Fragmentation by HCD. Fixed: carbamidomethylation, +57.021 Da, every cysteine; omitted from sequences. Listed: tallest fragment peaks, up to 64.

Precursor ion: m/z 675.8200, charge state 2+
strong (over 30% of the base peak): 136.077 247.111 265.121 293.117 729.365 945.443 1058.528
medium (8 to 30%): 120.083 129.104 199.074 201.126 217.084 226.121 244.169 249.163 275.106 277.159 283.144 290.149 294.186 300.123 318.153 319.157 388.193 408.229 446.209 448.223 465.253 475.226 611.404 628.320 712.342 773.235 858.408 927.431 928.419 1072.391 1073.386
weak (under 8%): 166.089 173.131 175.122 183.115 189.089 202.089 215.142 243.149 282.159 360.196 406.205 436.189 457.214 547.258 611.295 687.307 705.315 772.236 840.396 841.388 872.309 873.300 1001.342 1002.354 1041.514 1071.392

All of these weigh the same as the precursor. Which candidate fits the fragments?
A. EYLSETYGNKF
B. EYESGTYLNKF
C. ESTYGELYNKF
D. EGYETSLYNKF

Candidate A. In terms of matched b and y ions, the counts are 12 for A, 6 for B, 5 for C and 4 for D.

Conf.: firm
Explained peaks:
120.08: Imm-F
136.08: Imm-Y
166.09: y1
173.13: int LS-CO
183.12: int LS-H2O
189.09: int SE-CO
199.07: int SE-H2O
201.13: int LS
217.08: int SE
243.15: int NK
265.12: a2
275.11: b2-H2O
277.16: y2-NH3
293.12: b2
294.19: y2
388.19: b3-H2O
406.21: b3
408.23: y3
436.19: int TYGN
448.22: y4-NH3
465.25: y4
475.23: b4-H2O
611.30: y10^2
628.32: y5
705.32: b6-H2O
712.34: y6-NH3
729.37: y6
840.40: y7-H2O
841.39: y7-NH3
858.41: y7
927.43: y8-H2O
928.42: y8-NH3
945.44: y8
1058.53: y9